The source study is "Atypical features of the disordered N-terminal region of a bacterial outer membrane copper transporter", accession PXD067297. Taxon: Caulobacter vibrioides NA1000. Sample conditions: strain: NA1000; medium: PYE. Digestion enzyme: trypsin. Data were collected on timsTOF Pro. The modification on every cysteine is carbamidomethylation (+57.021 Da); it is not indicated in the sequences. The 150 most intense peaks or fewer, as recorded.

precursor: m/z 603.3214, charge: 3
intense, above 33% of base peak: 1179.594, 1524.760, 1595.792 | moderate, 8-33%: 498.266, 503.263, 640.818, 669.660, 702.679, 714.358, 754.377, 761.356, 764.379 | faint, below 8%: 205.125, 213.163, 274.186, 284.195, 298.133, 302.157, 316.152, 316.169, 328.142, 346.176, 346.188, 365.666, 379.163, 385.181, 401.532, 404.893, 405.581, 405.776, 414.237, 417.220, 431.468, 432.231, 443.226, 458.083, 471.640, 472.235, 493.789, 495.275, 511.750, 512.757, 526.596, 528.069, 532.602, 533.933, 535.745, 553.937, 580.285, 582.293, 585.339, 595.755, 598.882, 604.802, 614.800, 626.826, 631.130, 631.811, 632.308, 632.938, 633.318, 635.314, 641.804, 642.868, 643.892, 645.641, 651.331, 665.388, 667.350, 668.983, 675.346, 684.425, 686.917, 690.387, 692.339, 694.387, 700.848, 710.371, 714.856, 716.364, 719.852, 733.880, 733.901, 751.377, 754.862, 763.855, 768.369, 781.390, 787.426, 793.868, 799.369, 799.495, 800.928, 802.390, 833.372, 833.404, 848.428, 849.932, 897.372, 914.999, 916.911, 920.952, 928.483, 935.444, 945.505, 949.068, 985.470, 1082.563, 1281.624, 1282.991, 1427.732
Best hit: LVAPFTPHLAEEAWAR
Chance of being right: 0.90
PTMs: none; Calculated monoisotopic mass: 1806.9417 Da; Intensity explained: 47%; Cleavages seen: 8 of 15; Source protein: Leucine--tRNA ligase (leuS, B8GW27); Species: Caulobacter vibrioides; Residues whose order the peaks leave open: L1-V2, P7-A10, W14-R16
Labelled peaks: b2 (213.163), b3 (284.195), internal PFT (346.176), y3 (432.231), internal PFTP (443.226), y4 (503.263), y14+++ (532.602), internal PFTPH (580.285), y11-H2O++ (631.811), y11-H2O++ isotope (632.308), y11++ (640.818), y12++ (714.358), y12++ isotope (714.856), y13-NH3++ (754.377), y6 (761.356), y10 (1179.594), y12 (1427.732), y13 (1524.760), y14 (1595.792)